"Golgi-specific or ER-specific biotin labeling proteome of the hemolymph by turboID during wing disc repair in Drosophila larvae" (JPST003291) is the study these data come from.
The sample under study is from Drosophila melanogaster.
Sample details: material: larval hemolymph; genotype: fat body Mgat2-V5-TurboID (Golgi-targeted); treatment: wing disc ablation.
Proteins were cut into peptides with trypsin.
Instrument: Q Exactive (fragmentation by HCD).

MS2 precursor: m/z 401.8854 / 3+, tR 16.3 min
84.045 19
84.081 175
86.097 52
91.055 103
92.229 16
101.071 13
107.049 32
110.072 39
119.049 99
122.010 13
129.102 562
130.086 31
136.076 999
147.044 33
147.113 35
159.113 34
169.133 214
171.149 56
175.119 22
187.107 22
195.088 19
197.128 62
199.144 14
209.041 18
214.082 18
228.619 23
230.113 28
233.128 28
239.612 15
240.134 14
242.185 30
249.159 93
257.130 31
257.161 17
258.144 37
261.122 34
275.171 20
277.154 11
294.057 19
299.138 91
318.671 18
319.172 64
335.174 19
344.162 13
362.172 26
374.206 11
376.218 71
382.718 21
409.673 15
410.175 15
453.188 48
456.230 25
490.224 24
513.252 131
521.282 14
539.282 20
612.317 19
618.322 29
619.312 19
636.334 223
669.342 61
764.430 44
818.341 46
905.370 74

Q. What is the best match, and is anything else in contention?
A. YYLKPYTQK
Estimated probability: 99%

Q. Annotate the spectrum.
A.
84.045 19 immonium Q-NH3
84.081 175 immonium K-NH3
86.097 52 immonium L/I
91.055 103 n/a
92.229 16 n/a
101.071 13 immonium Q
107.049 32 n/a
110.072 39 n/a
119.049 99 n/a
122.010 13 n/a
129.102 562 y1-H2O
130.086 31 y1-NH3
136.076 999 immonium Y
147.044 33 n/a
147.113 35 y1
159.113 34 n/a
169.133 214 n/a
171.149 56 n/a
175.119 22 n/a
187.107 22 n/a
195.088 19 n/a
197.128 62 n/a
199.144 14 n/a
209.041 18 n/a
214.082 18 n/a
228.619 23 n/a
230.113 28 int TQ
233.128 28 int PY-CO
239.612 15 n/a
240.134 14 n/a
242.185 30 int LK
249.159 93 int YL-CO
257.130 31 n/a
257.161 17 y2-H2O
258.144 37 y2-NH3
261.122 34 int PY
275.171 20 y2
277.154 11 int YL
294.057 19 n/a
299.138 91 a2
318.671 18 y5++
319.172 64 n/a
335.174 19 n/a
344.162 13 int PYT-H2O
362.172 26 int PYT
374.206 11 y6-NH3++
376.218 71 y3
382.718 21 y6++
409.673 15 n/a
410.175 15 n/a
453.188 48 n/a
456.230 25 n/a
490.224 24 n/a
513.252 131 n/a
521.282 14 n/a
539.282 20 y4
612.317 19 n/a
618.322 29 y5-H2O
619.312 19 y5-NH3
636.334 223 y5
669.342 61 n/a
764.430 44 y6
818.341 46 n/a
905.370 74 n/a